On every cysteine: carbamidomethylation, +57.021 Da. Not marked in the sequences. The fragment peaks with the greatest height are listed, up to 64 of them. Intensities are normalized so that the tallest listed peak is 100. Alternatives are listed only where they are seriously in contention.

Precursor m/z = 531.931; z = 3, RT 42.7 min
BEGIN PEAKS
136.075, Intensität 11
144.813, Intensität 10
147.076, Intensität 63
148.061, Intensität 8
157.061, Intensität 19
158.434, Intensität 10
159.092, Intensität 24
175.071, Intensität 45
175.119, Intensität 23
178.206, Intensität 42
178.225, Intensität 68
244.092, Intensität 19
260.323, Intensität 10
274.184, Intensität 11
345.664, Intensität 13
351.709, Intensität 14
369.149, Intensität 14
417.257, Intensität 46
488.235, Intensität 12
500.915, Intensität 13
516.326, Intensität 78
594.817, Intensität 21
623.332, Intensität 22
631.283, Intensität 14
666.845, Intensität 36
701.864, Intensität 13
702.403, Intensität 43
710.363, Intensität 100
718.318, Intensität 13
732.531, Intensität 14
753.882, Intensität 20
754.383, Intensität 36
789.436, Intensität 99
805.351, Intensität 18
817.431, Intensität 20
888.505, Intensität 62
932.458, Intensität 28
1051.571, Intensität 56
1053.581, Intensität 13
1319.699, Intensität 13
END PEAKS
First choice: SSSSGHYVSWVK(+114.04)R
Estimated confidence: 0.99
Other possibilities: none in contention
Bonds covered: 12 of 12
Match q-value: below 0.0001
Protein match: Ubiquitin carboxyl-terminal hydrolase 14 (USP14, P54578)
Species: Homo sapiens
Neutral mass: 1592.771 Da
Assigned peaks:
y1+: 175.12
y2+: 417.26
y3+: 516.33
y4+: 702.40
y4++: 351.71
y5+: 789.44
y6+: 888.51
y7+: 1051.57
y8++: 594.82
y9++: 623.33
y10++: 666.85
y11++: 710.36
y12++: 753.88
b2+: 175.07
b8+: 805.35
b2-H2O+: 157.06
b3-H2O+: 244.09
a2+: 147.08
immonium Y: 136.08
immonium W: 159.09

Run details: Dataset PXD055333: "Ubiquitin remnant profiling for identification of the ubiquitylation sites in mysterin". Species: Homo sapiens. The sample: strain: HEK293T; material: cells; genotype: mysterin wild type overexpression; extract: K-ε-GG ubiquitin remnant peptide enrichment. Proteolysis was carried out with trypsin. Note that the data were acquired on Orbitrap Fusion Lumos with HCD fragmentation.